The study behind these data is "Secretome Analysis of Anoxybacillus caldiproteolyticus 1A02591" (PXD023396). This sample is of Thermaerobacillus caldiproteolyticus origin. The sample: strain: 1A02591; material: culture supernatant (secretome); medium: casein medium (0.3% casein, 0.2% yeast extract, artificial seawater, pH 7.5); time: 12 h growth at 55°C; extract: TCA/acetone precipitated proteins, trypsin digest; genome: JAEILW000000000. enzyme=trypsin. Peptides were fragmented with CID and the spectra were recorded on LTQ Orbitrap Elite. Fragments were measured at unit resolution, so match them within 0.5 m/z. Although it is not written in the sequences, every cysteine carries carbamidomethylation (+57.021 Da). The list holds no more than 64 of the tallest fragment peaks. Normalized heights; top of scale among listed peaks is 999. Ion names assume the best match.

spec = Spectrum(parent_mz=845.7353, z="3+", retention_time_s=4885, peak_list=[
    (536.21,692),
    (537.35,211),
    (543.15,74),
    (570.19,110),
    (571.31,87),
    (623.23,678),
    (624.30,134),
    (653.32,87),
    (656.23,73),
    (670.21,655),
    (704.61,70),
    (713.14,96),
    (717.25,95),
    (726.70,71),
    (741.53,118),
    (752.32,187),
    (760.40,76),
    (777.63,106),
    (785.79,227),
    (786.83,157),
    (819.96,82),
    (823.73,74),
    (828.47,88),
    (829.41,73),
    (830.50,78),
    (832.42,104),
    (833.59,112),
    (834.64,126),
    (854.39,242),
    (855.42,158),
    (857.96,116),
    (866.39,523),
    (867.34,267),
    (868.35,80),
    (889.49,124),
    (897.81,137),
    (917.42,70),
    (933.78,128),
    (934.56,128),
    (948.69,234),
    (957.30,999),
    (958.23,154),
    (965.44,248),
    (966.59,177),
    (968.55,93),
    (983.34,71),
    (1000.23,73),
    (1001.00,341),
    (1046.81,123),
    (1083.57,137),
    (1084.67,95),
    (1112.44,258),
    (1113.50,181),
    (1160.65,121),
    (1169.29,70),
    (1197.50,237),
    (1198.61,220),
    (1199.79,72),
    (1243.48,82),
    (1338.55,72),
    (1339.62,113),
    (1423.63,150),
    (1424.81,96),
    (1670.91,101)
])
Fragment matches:
y4 536.21
y5 +S 623.23
y6 +E 752.32
y7 +N 866.39
y8 +V 965.44
y9 +F 1112.44
y11 +PE 1338.55
y12++ +N 726.70
y15++ +LND 897.81
y16++ +A 933.78
y20++ 1169.29
b8 854.39
b9 +N 968.55
b10 +D 1083.57
b11 +N 1197.50
b13 +PE 1423.63
b14++ +F 785.79
b17++ +VNE 957.30
y14-H2O++ 832.42
b6-NH3 653.32
b6 or y11++ 670.21
y4 M+1 537.35
y5 M+1 624.30
b8 M+1 855.42
y7 M+1 867.34
y8 M+1 966.59
b10 M+1 1084.67
y9 M+1 1113.50
b11 M+1 1198.61
b13 M+1 1424.81
Best hit: VVEVNEALNDNPEFVNESPYEK
Estimated confidence: high
Mods: none
Monoisotopic mass: 2534.1813 Da
Backbone bonds with an ion: 13 of 21
Protein: Glycine cleavage system H protein (gcvH, A0A7V9Z832)
Location: 76-97
Observed mass: 2534.184 Da